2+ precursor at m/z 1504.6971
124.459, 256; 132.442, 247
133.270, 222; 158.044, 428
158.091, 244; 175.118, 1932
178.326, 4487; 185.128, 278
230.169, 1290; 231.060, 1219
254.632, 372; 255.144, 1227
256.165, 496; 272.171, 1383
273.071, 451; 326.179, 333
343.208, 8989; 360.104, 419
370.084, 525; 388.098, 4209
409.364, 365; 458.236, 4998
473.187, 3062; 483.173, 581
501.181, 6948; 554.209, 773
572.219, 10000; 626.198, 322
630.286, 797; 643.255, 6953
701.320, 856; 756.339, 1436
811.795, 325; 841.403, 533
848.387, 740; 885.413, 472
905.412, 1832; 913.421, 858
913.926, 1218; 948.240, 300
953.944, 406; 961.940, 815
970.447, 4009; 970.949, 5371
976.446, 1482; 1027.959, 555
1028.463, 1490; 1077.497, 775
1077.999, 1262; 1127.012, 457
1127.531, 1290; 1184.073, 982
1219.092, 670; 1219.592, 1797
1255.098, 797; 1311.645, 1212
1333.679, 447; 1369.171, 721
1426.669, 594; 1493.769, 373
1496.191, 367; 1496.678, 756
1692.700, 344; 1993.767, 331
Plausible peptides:
* [+42.0106]-DDDIAALVVDNGSGMC[+57.0215]K[+229.1629]AGFAGDDAPR | 99%
PTMs: acetylation on the N-terminus, carbamidomethylation on C16 and a TMT 6/10/11-plex tag on K17
Calculated monoisotopic mass: 3007.3854 Da
Error: -1.9 ppm
Explained intensity: 82%
Cleavages seen: 21 of 26
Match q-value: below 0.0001
Taxon: Homo sapiens
Stretches of unproven order: G12-S13, G14-K17, G22-D23
Interpreted peaks:
ion	m/z
b1	158.044
y1-NH3	158.091
y1	175.118
int. IA	185.128
tag ion	230.169
int. DD	231.060
y2-NH3	255.144
int. IAA	256.165
y2	272.171
b2	273.071
y3-NH3	326.179
y3	343.208
a3	360.104
b3-H2O	370.084
b3	388.098
y4	458.236
a4	473.187
b4-H2O	483.173
b4	501.181
b5-H2O	554.209
b5	572.219
y6	630.286
b6	643.255
y7	701.320
b7	756.339
y14(2+)	841.403
y8	848.387
y9	905.412
y16(2+)	913.421
y16(2+) isotope	913.926
y17-NH3(2+)	961.940
y17(2+)	970.447
y17(2+) isotope	970.949
y10	976.446
y18(2+)	1027.959
y19(2+)	1077.497
y19(2+) isotope	1077.999
y22(2+)	1219.092
y22(2+) isotope	1219.592
prec-NH3(2+)	1496.191

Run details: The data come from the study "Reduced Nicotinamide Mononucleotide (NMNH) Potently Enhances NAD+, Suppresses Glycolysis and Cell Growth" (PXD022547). organism=Homo sapiens. The peptides result from digestion with trypsin. Mass spectrometer: Orbitrap Fusion Lumos. Fragmentation method: HCD.